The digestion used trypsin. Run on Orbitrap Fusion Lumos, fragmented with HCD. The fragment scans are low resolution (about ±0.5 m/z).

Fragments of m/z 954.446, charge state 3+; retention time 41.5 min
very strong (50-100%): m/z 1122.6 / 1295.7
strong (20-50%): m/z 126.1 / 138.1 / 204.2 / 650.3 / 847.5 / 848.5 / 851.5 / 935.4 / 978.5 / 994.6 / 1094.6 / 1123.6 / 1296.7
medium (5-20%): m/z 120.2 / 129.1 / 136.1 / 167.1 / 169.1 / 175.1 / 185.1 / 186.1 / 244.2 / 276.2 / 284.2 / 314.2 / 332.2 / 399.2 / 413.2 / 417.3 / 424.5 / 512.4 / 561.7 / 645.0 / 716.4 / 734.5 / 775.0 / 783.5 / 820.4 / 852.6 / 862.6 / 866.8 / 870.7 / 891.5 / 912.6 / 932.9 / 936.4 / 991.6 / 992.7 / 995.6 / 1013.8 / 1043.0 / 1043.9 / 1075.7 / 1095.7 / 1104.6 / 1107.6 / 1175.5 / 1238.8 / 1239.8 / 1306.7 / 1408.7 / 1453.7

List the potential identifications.
1. FRCPETLFQPSFIGMESAGIHETTY [99%]

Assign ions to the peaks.
| m/z | ion |
|---|---|
| 120.2 | Imm-F |
| 136.1 | Imm-Y |
| 204.2 | b3++ |
| 276.2 | a2 |
| 424.5 | b7++ |
| 650.3 | y5 |
| 716.4 | b6-H2O |
| 734.5 | b6 |
| 775.0 | b13-H2O++ |
| 820.4 | y7 |
| 847.5 | b7 |
| 848.5 | b7 iso1 |
| 870.7 | y16++ |
| 891.5 | y8 |
| 978.5 | y9 |
| 994.6 | b8 |
| 995.6 | b8 iso1 |
| 1094.6 | a9 |
| 1104.6 | b9-H2O |
| 1107.6 | y10 |
| 1122.6 | b9 |
| 1123.6 | b9 iso1 |
| 1239.8 | b22++ |
| 1295.7 | y12 |
| 1296.7 | y12 iso1 |
| 1306.7 | b11 |
| 1408.7 | y13 |
| 1453.7 | b12 |

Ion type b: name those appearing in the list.
b3, b6, b7, b8, b9, b11, b12 and b22.

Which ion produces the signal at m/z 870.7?
m/z 870.7 is assigned as y16++, that is, the last 16 residues (PSFIGMESAGIHETTY), charge 2+.